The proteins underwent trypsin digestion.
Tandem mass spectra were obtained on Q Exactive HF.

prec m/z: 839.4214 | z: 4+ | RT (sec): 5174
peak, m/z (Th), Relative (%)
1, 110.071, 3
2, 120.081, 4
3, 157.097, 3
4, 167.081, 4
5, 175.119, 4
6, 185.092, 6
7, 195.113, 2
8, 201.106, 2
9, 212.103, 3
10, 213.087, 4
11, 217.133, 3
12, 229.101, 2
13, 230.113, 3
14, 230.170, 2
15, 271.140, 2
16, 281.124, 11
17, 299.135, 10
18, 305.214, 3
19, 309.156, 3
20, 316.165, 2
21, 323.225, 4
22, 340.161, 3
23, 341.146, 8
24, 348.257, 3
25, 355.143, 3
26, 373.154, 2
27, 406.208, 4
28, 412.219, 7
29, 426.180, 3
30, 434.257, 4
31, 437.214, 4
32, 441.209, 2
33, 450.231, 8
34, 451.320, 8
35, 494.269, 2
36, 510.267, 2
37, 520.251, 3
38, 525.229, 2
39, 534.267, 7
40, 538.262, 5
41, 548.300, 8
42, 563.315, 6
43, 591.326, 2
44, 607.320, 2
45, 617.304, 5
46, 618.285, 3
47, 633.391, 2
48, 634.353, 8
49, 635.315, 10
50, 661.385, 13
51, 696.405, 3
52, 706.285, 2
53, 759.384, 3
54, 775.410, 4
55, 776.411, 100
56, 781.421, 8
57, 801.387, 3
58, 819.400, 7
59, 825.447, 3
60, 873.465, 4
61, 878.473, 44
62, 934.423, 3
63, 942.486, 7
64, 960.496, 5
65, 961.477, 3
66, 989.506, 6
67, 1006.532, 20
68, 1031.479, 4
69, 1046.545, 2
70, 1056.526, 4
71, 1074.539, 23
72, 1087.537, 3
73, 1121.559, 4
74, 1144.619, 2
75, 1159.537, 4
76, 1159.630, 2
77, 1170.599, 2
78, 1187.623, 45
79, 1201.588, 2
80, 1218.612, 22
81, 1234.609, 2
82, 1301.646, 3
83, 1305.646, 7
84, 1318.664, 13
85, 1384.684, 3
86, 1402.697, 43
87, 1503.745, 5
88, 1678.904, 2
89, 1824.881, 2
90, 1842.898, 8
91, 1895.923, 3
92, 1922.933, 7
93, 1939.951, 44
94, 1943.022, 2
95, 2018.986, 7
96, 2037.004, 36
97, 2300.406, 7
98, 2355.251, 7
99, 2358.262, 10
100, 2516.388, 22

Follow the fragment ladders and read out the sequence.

The precursor at m/z 839.4214 with charge 4+ has a neutral mass of 3353.656 Da.

The y series goes from the C-terminus, and its starting value is water plus a proton (19.018):
y1 175.119: +156.101 = R
y(n) 450.231: +275.112 = a gap that could be F + Q, or M(+15.99) + Q
y(n) 563.315: +113.084 = L/I
y(n) 634.353: +71.038 = A
y(n) 781.421: +147.068 = F
y(n) 878.473: +97.052 = P
y(n) 1006.532: +128.059 = Q
y(n) 1121.559: +115.027 = D
y(n) 1218.612: +97.053 = P
y(n) 1305.646: +87.034 = S
y(n) 1402.697: +97.051 = P
y(n) 1503.745: +101.048 = T
y(n) 1842.898: +339.153 = an open gap
y(n) 1939.951: +97.053 = P
y(n) 2037.004: +97.053 = P
End of the y ladder to MH+: 1317.66 = an open gap

The b series is read from the N-terminus and starts from a proton (1.007):
b1 434.257: +433.250 = E with the terminal +304.21
b2 548.300: +114.043 = N
b3 661.385: +113.085 = L/I
b4 776.411: +115.026 = D
b5 873.465: +97.054 = P
b6 960.496: +87.031 = S
b7 1074.539: +114.043 = N
b8 1187.623: +113.084 = L/I
b9 1318.664: +131.041 = M

That gives [+304.2071]-ENLDPSNLMPP(339.153 Da)TPSPDQPFAL(275.112 Da)R; these steps do not settle the rest. L = Leu or Ile.

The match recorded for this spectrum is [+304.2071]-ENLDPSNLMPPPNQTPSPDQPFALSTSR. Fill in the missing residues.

PNQ weighs 339.154, for the gap of 339.153.
STS weighs 275.112, for the gap of 275.112.
The whole peptide comes to 3353.652 Da, against 3353.656 measured.

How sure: secure
Annotation:
ion	m/z
immonium F	120.081
internal PS-CO	157.097
internal PS-H2O	167.081
y1	175.119
internal PS	185.092
internal PP	195.113
internal MP-CO	201.106
internal PN	212.103
internal DP	213.087
internal MP	229.101
internal QT	230.113
internal PSN-H2O	281.124
internal PSN	299.135
tag ion	305.214
internal PPN	309.156
internal PFA	316.165
internal PNQ	340.161
internal PDQ	341.146
internal PPPN	406.208
internal PSNL	412.219
b1	434.257
internal PPNQ	437.214
internal PNQT	441.209
y4	450.231
internal PSPDQ	525.229
internal PPPNQ	534.267
internal PPNQT	538.262
b2	548.300
y5	563.315
a3	633.391
y6	634.353
internal PPPNQT	635.315
b3	661.385
b4-NH3	759.384
b4	776.411
y7	781.421
b5	873.465
y8	878.473
b6-H2O	942.486
b6	960.496
y18-H2O 2+	961.477
y9-NH3	989.506
y9	1006.532
a7	1046.545
b7-H2O	1056.526
b7	1074.539
y10	1121.559
a8	1159.630
b8-NH3	1170.599
b8	1187.623
y11-NH3	1201.588
y11	1218.612
b9-NH3	1301.646
y12	1305.646
b9	1318.664
y13-H2O	1384.684
y13	1402.697
y14	1503.745
y17-H2O	1824.881
y17	1842.898
y18-NH3	1922.933
y18	1939.951
y19-H2O	2018.986
y19	2037.004